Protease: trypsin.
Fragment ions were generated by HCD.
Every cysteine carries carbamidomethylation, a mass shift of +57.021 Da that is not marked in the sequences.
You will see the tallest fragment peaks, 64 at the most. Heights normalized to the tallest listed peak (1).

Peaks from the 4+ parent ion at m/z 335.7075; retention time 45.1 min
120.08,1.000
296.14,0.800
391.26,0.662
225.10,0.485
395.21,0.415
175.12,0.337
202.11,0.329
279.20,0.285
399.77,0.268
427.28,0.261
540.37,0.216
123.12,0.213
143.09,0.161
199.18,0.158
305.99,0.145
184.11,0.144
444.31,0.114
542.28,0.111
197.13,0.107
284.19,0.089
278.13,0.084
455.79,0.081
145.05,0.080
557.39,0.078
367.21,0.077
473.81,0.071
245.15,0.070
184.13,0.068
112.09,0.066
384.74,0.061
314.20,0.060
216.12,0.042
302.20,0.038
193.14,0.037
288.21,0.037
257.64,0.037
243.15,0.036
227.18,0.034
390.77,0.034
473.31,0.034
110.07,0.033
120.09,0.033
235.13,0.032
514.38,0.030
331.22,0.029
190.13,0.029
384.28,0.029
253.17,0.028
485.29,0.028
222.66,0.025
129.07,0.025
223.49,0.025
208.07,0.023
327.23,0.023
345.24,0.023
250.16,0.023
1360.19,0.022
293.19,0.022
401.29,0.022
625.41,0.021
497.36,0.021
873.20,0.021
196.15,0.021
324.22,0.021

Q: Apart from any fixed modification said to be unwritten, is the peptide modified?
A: Modifications to report: none.

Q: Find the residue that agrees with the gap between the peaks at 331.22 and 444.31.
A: That is a gap of 113.09, so it matches leucine or isoleucine (L/I) (residue mass 113.08).

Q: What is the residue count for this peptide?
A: A total of 11 residues.

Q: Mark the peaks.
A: y1 +R at 175.12, y2 +R at 331.22, y3 +L at 444.31, y3 2+ at 222.66, y4 +I at 557.39, y4 2+ at 279.20, y6 2+ +QI at 399.77, y7 2+ +F at 473.31, b2 +SH at 225.10, b3 +A at 296.14, b4 +V at 395.21, b5 +F at 542.28, y2-NH3 at 314.20, y3-NH3 at 427.28, y4-NH3 at 540.37, y5-NH3 2+ at 327.23, y6-NH3 2+ at 391.26, b3-H2O at 278.13, a4 at 367.21, int(II-CO) at 199.18, int(II) at 227.18, H immonium at 110.07, R-NH3 immonium at 112.09, F immonium at 120.08

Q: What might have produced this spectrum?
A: SHAVFQIILRR
Chance of being right: 99%
Competing matches: nothing close